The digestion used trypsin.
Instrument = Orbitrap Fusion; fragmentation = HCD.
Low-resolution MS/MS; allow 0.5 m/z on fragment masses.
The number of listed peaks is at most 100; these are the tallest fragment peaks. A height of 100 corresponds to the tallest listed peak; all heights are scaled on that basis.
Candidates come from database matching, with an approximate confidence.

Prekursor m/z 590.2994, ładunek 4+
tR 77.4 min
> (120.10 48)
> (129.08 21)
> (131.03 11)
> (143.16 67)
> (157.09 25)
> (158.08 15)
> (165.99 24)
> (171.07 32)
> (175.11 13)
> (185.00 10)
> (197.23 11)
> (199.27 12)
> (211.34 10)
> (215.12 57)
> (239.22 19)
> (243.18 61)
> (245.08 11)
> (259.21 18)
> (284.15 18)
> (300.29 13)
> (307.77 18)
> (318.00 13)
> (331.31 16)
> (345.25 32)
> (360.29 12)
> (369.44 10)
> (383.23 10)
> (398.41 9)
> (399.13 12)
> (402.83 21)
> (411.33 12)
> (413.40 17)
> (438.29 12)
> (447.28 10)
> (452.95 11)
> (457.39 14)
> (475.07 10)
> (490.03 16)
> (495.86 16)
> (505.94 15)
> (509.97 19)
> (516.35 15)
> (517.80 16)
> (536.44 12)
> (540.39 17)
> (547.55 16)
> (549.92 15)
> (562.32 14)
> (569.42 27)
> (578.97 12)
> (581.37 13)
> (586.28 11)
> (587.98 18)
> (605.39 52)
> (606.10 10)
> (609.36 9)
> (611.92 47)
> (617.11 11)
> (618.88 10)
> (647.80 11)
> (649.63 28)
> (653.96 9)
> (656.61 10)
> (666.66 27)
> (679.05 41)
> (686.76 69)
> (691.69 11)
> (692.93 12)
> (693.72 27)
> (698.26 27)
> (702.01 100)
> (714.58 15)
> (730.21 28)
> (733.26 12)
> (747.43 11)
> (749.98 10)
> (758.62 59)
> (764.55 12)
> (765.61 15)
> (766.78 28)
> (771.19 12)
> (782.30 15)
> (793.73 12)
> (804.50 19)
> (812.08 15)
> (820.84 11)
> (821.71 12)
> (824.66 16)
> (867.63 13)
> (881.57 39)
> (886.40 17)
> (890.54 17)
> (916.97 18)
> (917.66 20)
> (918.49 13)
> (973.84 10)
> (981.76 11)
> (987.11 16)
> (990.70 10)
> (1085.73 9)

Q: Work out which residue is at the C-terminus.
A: R, arginine.

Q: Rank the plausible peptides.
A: GILELADMIAVNKADDGDGERR 99%

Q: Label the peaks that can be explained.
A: y13 2+ at 702.01, a2 at 143.16, y14 2+ at 758.62, y17 3+ or b12-H2O 2+ at 611.92, y16 2+ at 881.57, b2 at 171.07, y6 2+ at 345.25, y12 2+ at 666.66, y7 at 804.50, b3 at 284.15, y17 2+ at 916.97, y2 at 331.31, y1 at 175.11, y11 2+ at 617.11